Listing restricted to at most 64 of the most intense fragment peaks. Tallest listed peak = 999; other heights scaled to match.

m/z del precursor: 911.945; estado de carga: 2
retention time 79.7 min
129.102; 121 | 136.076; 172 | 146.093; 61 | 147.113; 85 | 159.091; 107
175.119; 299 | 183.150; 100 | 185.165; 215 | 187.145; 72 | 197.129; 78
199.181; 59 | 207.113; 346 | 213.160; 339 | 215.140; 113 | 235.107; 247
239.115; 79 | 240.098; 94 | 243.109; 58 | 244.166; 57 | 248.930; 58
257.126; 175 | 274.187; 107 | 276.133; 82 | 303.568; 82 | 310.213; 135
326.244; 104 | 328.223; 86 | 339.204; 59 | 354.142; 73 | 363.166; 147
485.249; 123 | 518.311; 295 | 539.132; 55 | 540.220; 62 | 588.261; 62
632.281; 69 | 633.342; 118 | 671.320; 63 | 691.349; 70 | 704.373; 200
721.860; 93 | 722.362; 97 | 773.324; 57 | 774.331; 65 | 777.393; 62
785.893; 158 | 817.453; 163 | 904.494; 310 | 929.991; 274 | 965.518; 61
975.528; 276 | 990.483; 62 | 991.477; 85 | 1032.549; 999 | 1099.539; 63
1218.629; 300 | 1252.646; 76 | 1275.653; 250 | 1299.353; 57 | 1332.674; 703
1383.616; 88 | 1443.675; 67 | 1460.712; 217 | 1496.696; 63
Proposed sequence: SFQQGGWGASLADMLVR (0.99)
Modifications: none
Share of listed intensity explained: 66%
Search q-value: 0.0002
Protein: Isoamyl acetate-hydrolyzing esterase 1 homolog (IAH1, Q3SZ16)
Protein's organism: Bos taurus
Specificity: one end was not made by the enzyme
Peak identities: 159.091 (imm(W)); 175.119 (y1); 185.165 (int(LV-CO)); 207.113 (a2); 213.160 (int(LV)); 235.107 (b2); 243.109 (int(QGG)); 257.126 (int(QQ)); 274.187 (y2); 276.133 (int(FQ)); 363.166 (b3); 518.311 (y4); 633.342 (y5); 704.373 (y6); 721.860 (y14-H2O++); 722.362 (y14-NH3++); 785.893 (y15-H2O++); 817.453 (y7); 904.494 (y8); 975.528 (y9); 1032.549 (y10); 1218.629 (y11); 1275.653 (y12); 1332.674 (y13); 1460.712 (y14)

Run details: The sample originates from Bos taurus. Conditions of this sample: strain: German Holstein; material: kidney cortex and medulla; medium: total mixed ration, 15% crude protein. Cleaved with trypsin. Spectrometer: Q Exactive HF.